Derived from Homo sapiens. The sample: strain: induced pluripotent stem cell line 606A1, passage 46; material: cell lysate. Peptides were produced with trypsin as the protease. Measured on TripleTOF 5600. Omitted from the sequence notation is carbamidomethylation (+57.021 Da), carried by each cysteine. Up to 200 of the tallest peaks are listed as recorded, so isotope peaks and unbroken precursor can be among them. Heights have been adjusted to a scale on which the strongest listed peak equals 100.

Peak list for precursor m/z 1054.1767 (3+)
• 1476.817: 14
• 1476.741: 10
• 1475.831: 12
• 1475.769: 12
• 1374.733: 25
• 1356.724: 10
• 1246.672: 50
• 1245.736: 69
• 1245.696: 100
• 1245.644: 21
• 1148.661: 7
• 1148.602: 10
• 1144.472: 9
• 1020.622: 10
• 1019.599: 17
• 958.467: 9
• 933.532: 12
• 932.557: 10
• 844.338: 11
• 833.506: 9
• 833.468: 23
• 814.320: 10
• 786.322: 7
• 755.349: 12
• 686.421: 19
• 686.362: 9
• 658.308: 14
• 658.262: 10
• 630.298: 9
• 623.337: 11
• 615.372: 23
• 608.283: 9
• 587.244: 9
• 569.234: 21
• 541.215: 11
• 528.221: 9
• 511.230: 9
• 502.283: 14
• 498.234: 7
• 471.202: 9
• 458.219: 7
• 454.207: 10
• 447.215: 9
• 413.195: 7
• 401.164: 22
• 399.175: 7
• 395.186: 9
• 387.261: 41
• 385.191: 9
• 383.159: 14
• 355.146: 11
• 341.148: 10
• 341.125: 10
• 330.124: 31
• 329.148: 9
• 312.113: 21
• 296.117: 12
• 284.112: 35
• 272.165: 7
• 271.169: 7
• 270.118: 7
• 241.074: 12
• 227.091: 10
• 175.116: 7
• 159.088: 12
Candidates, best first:
1. EEAAWASSSAGNPADGLATEPESVFALDVLR [good]
Calculated monoisotopic mass: 3159.4997 Da
Precursor error: +2.7 ppm
Intensity explained: 37%
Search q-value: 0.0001
Protein: Surfeit locus protein 6 (SURF6, O75683)
Location: 88-118
Observed mass: 3159.508 Da
Order not shown by the fragments: E1-A3, A6-A18, P21-E22, V24-F25, L27-L30
Peak assignments: y11 = 1245.696 | b3 = 330.124 | y12 = 1374.733 | y5 = 615.372 | b4 = 401.164 | b5-H2O = 569.234 | b3-H2O = 312.113 | y6 = 686.421 | y9 = 1019.599 | b4-H2O = 383.159 | y13 = 1475.769 | y11++ = 623.337 | y8 = 932.557 | y12-H2O = 1356.724 | b8-H2O = 814.320 | b12-NH3 = 1144.472 | b5 = 587.244 | y1 = 175.116